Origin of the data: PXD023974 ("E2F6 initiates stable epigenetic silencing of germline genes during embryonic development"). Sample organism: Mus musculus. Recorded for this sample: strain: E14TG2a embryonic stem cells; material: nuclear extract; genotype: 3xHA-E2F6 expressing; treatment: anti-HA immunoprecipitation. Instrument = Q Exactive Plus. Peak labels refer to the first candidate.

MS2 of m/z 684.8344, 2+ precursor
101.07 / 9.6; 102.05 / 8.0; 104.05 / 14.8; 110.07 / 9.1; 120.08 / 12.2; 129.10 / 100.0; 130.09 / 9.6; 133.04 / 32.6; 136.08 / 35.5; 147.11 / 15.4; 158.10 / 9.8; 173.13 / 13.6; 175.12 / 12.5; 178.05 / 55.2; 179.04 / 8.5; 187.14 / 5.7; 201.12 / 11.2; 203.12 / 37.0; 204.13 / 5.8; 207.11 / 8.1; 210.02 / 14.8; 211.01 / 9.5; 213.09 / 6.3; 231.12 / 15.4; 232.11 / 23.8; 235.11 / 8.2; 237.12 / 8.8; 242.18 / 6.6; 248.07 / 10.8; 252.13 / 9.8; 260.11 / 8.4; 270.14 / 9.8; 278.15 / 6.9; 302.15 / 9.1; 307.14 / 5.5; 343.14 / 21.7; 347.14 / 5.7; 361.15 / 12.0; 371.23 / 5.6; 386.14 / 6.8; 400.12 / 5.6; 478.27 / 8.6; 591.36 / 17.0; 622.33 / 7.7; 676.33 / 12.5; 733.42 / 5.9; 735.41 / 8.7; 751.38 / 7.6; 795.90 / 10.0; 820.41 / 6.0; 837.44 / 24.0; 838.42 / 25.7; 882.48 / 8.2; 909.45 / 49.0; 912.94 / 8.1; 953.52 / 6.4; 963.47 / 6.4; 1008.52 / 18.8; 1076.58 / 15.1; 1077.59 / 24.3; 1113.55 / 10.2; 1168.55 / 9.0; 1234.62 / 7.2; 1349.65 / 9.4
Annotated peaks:
y1	147.11
y2	278.15
y4	478.27
y6	751.38
y7	838.42
y8	909.45
y9	1008.52
y10	1168.55
b2	201.12
b3	361.15
y1-H2O	129.10
y1-NH3	130.09
y7-H2O	820.41
b3-H2O	343.14
a2	173.13
precursor-NH3 2+	676.33
int. SC(+57.02)V	347.14
imm(M)	104.05
imm(C(cam))	133.04
Assignment: LSC(+57.02)VASC(+57.02)LSLMK
Match probability: 0.99
Mods: carbamidomethylation on C3 and carbamidomethylation on C7; Molecular formula: C56H101N15O18S3; Intensity explained: 41%; Bond coverage: 8 of 11; Organism: Mus musculus; Observed mass: 1367.654 Da; Order not fixed by the main ion series: L1-S2, C7-L8, S9-L10